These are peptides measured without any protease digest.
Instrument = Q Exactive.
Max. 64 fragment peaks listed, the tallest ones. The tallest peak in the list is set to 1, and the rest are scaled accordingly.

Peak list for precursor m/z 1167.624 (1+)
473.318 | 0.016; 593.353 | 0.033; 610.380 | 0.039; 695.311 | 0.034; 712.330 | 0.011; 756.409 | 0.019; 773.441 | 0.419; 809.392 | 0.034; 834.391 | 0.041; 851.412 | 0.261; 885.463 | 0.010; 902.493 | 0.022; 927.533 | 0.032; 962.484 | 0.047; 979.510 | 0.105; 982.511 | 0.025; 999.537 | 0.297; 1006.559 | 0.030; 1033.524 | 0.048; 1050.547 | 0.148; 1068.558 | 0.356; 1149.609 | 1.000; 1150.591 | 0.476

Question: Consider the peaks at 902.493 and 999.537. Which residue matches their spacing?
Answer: Delta = 97.044; match: proline (P) (residue mass 97.053).

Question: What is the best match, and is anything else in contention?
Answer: APPEYHRKAV (confidence 99%)

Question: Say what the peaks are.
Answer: y4 = 473.318, y5-NH3 = 593.353, y5 = 610.380, b6 = 695.311, y6-NH3 = 756.409, y6 = 773.441, b7-NH3 = 834.391, b7 = 851.412, y7-NH3 = 885.463, y7 = 902.493, b8-NH3 = 962.484, b8 = 979.510, y8-NH3 = 982.511, y8 = 999.537, b9-NH3 = 1033.524, b9 = 1050.547, prec-H2O = 1149.609, prec-NH3 = 1150.591

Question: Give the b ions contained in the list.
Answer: b6, b7, b8 and b9.